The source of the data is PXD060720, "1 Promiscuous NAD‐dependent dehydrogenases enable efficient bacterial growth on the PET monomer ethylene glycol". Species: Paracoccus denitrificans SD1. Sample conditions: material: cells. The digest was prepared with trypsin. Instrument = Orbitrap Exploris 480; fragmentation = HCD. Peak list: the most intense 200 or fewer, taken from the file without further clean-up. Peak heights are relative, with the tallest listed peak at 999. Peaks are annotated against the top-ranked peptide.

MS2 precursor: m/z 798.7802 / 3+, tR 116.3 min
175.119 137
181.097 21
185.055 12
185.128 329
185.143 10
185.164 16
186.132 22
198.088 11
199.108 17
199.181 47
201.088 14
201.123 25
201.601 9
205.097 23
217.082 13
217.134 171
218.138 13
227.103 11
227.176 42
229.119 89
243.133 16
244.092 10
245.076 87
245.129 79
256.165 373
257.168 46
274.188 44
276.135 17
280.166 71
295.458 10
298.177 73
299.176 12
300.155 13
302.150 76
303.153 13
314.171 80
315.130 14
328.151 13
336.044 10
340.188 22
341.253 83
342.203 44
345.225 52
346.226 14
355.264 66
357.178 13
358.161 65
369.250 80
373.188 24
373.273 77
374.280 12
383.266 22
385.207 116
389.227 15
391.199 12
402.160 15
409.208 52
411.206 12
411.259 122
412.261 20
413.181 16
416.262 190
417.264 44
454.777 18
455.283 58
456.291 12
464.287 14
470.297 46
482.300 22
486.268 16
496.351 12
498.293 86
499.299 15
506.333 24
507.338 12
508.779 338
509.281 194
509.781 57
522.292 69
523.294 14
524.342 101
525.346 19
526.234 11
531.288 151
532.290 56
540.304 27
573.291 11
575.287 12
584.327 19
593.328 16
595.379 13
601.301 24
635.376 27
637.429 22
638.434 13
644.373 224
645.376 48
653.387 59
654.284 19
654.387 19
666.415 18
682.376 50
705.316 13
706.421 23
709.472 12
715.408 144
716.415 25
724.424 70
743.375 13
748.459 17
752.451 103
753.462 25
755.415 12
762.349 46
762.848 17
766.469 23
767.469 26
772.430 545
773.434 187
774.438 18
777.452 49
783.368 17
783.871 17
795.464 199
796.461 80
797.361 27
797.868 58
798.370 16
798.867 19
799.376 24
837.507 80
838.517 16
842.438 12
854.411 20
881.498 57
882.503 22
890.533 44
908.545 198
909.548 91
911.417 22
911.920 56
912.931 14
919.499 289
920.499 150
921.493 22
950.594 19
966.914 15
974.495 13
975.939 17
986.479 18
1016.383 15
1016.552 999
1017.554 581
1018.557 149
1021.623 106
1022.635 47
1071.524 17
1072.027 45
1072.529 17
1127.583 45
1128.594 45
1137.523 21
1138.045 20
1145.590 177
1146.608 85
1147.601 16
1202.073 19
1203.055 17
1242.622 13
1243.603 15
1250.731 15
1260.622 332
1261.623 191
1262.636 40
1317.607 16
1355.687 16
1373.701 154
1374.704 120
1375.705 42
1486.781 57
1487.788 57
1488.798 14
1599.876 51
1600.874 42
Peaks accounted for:
175.12 y1 +R
274.19 y2 +V
345.23 y3 +A
416.26 y4 +A
531.29 y5 +D
644.37 y6 +L
715.41 y7 +A
772.43 y8 +G
919.50 y9 +F
1016.55 y10 +P
508.78 y10²⁺
1145.59 y11 +E
1260.62 y12 +D
1373.70 y13 +L
1486.78 y14 +L
1599.88 y15 +L
185.13 b2 +AL
256.17 b3 +A
369.25 b4 +I
498.29 b5 +E
795.46 b8 +PTV
908.55 b9 +L
1021.62 b10 +L
1127.58 y11-H2O
1242.62 y12-H2O
1243.60 y12-NH3
1355.69 y13-H2O
777.45 b8-H2O
890.53 b9-H2O
341.25 a4
470.30 a5
767.47 a8
181.10 PT-H2O internal
199.11 PT internal
199.18 LL-CO internal
201.12 TV internal
205.10 FG internal
217.08 DE-CO internal
217.13 PF-CO internal
227.10 EP internal
227.18 LL internal
229.12 LD internal
243.13 IE internal
245.08 DE internal
245.13 PF internal
276.14 FGA internal
280.17 PTV-H2O internal
298.18 PTV internal
300.16 ALD internal
302.15 PFG internal
314.17 AIE internal
328.15 EPT internal
340.19 IEP internal
342.20 LLD internal
357.18 GALD internal
358.16 LDE internal
373.19 PFGA internal
411.26 PTVL internal
455.28 LLLD internal
486.27 PFGAL internal
524.34 PTVLL internal
601.30 PFGALD internal
637.43 PTVLLL internal
186.13 b2 isotope
218.14 PF-CO internal isotope
257.17 b3 isotope
303.15 PFG internal isotope
346.23 y3 isotope
412.26 PTVL internal isotope
417.26 y4 isotope
499.30 b5 isotope
509.28 y10²⁺ isotope
509.78 y10²⁺ 2nd isotope
525.35 PTVLL internal isotope
532.29 y5 isotope
638.43 PTVLLL internal isotope
645.38 y6 isotope
716.42 y7 isotope
773.43 y8 isotope
774.44 y8 2nd isotope
796.46 b8 isotope
909.55 b9 isotope
920.50 y9 isotope
1017.55 y10 isotope
1018.56 y10 2nd isotope
1022.64 b10 isotope
1128.59 y11-H2O isotope
1261.62 y12 isotope
1262.64 y12 2nd isotope
1374.70 y13 isotope
1375.71 y13 2nd isotope
1487.79 y14 isotope
1488.80 y14 2nd isotope
1600.87 y15 isotope
Proposed peptides: {"ALAIEPTVLLLDEPFGALDAAVR": "99%"}
Chemical formula: C110H180N26O33
Monoisotopic mass: 2393.3206 Da
Error: -0.8 ppm
Share of listed intensity explained: 81%
Cleavages seen: 19 of 22
From protein: Sulfate ABC transporter, ATPase subunit (Pden_1797, A1B300)
Position in protein: 150-172
Organism: Paracoccus denitrificans
Observed mass: 2393.319 Da